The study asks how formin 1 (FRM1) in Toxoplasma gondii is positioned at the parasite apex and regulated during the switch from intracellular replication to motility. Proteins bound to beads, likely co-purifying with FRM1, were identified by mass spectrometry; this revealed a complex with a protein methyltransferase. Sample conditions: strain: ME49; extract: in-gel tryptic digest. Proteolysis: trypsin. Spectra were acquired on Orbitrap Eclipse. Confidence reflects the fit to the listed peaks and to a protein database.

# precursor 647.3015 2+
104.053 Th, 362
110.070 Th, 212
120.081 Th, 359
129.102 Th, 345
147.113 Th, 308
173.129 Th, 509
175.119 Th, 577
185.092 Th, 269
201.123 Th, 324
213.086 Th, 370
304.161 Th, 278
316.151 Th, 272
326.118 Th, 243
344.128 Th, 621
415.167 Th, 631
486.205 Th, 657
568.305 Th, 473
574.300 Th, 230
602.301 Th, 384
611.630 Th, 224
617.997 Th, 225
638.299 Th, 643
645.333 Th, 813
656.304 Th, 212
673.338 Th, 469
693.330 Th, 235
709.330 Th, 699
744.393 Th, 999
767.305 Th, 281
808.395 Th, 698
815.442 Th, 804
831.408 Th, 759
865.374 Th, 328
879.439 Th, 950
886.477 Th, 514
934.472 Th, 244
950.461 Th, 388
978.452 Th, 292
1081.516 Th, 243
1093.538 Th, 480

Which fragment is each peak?
y1 +R (175.119) | y6 (638.299) | y7 +A (709.330) | y8 +V (808.395) | y9 +A (879.439) | y10 +A (950.461) | y11 +M (1081.516) | b2 +DP (213.086) | b3 +M (344.128) | b4 +A (415.167) | b5 +A (486.205) | b7 +VA (656.304) | y7-CH4SO (645.333) | y9-CH4SO (815.442) | y10-CH4SO (886.477) | b3-H2O (326.118) | a2 (185.092) | Imm-M (104.053)

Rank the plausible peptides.
DPMAAVAASM(ox)ASR (very high, 99%)

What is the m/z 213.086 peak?
The m/z 213.086 peak is b2, meaning the first 2 residues (DP), charge 1+.

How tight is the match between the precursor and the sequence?
The calculated m/z is 647.2999, so the error is +2.4 ppm.